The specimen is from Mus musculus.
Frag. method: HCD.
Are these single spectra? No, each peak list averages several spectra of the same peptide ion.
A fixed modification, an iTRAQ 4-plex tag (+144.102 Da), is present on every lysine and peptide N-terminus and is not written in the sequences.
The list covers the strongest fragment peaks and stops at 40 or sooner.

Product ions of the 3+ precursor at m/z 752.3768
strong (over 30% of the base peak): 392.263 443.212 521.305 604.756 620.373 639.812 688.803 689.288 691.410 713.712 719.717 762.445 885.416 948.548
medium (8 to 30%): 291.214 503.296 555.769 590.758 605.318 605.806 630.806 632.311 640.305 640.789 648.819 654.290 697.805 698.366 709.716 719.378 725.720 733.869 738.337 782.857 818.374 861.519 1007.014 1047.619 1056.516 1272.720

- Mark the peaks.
  291.214 y1, 392.263 y2, 521.305 y3, 620.373 y4, 691.410 y5, 762.445 y6, 861.519 y7, 948.548 y8, 1047.619 y9, 1272.720 y11, 632.311 b4, 604.756 b9^2, 654.290 b10^2, 697.805 b11^2, 782.857 b13^2, 818.374 b14^2, 503.296 y3-H2O, 885.416 b7-H3PO4, 443.212 b7-H3PO4^2, 555.769 b9-H3PO4^2, 648.819 b11-H3PO4^2, 688.803 b11-H2O^2, 689.288 b11-NH3^2, 738.337 b12-H2O^2, 733.869 b13-H3PO4^2, 719.717 precursor-H3PO4^3

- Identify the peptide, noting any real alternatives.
  #1 SEDRPSS(+79.97)PQVSVAAVETK (confidence 85%)
#2 SEDRPS(+79.97)SPQVSVAAVETK (confidence 10%)
The peaks do not settle the modification site.

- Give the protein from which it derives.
  TP53-binding protein 1 (Tp53bp1, P70399), residues 262 to 279.

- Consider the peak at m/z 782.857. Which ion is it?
  m/z 782.857 is labelled b13^2, which refers to the first 13 residues (SEDRPSSPQVSVA), charge 2+.

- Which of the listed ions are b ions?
  b4, b9, b10, b11, b13 and b14.